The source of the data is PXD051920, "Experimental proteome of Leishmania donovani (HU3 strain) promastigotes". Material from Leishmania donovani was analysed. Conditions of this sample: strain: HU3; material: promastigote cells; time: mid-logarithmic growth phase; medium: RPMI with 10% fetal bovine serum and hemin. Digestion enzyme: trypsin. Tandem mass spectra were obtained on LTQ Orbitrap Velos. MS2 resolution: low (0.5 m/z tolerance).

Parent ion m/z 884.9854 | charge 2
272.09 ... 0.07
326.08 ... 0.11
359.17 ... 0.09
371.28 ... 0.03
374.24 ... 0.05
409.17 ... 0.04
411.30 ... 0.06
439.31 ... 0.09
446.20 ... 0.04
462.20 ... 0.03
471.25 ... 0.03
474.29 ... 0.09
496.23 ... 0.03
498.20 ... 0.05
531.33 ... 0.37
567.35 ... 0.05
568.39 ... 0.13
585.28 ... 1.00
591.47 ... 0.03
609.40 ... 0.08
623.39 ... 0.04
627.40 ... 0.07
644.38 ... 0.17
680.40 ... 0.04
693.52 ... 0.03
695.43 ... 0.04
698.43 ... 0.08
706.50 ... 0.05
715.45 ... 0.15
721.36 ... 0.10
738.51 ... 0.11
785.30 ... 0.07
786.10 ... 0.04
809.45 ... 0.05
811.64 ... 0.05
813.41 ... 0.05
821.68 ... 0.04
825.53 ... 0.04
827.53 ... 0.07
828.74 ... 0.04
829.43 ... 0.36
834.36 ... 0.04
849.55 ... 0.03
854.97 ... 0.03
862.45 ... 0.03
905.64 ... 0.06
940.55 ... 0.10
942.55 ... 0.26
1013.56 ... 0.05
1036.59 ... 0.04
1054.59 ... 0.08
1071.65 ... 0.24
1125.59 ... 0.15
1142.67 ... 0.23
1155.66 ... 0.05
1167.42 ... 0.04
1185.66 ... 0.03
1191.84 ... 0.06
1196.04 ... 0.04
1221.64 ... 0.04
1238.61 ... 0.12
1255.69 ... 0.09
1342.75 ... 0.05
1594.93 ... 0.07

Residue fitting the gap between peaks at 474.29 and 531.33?
Spacing 57.04 -> glycine (G), residue mass 57.02.

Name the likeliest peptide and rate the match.
ISPESLAELNALGDALR (99%)

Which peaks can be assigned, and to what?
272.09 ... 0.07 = ?
326.08 ... 0.11 = ?
359.17 ... 0.09 = y3
371.28 ... 0.03 = ?
374.24 ... 0.05 = ?
409.17 ... 0.04 = b4-H2O
411.30 ... 0.06 = ?
439.31 ... 0.09 = ?
446.20 ... 0.04 = ?
462.20 ... 0.03 = ?
471.25 ... 0.03 = ?
474.29 ... 0.09 = y4
496.23 ... 0.03 = b5-H2O
498.20 ... 0.05 = ?
531.33 ... 0.37 = y5
567.35 ... 0.05 = ?
568.39 ... 0.13 = ?
585.28 ... 1.00 = ?
591.47 ... 0.03 = ?
609.40 ... 0.08 = b6-H2O
623.39 ... 0.04 = ?
627.40 ... 0.07 = ?
644.38 ... 0.17 = y6
680.40 ... 0.04 = b7-H2O
693.52 ... 0.03 = ?
695.43 ... 0.04 = ?
698.43 ... 0.08 = ?
706.50 ... 0.05 = ?
715.45 ... 0.15 = y7
721.36 ... 0.10 = ?
738.51 ... 0.11 = ?
785.30 ... 0.07 = ?
786.10 ... 0.04 = ?
809.45 ... 0.05 = b8-H2O
811.64 ... 0.05 = ?
813.41 ... 0.05 = ?
821.68 ... 0.04 = ?
825.53 ... 0.04 = ?
827.53 ... 0.07 = b8
828.74 ... 0.04 = ?
829.43 ... 0.36 = y8
834.36 ... 0.04 = ?
849.55 ... 0.03 = ?
854.97 ... 0.03 = ?
862.45 ... 0.03 = ?
905.64 ... 0.06 = ?
940.55 ... 0.10 = b9
942.55 ... 0.26 = y9
1013.56 ... 0.05 = ?
1036.59 ... 0.04 = b10-H2O
1054.59 ... 0.08 = b10
1071.65 ... 0.24 = y10
1125.59 ... 0.15 = b11
1142.67 ... 0.23 = y11
1155.66 ... 0.05 = ?
1167.42 ... 0.04 = ?
1185.66 ... 0.03 = ?
1191.84 ... 0.06 = ?
1196.04 ... 0.04 = ?
1221.64 ... 0.04 = b12-NH3
1238.61 ... 0.12 = b12
1255.69 ... 0.09 = y12
1342.75 ... 0.05 = y13
1594.93 ... 0.07 = b16

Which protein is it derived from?
Hypothetical_protein_conserved (CGC20_18540, A0A504XRT4), residues 79 to 95 (other genes whose proteins hold it: 1).

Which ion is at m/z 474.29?
The peak at m/z 474.29 is assigned to y4, which represents the last 4 residues (DALR), charge 1+.

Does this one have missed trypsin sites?
No.

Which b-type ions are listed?
b8, b9, b10, b11, b12 and b16.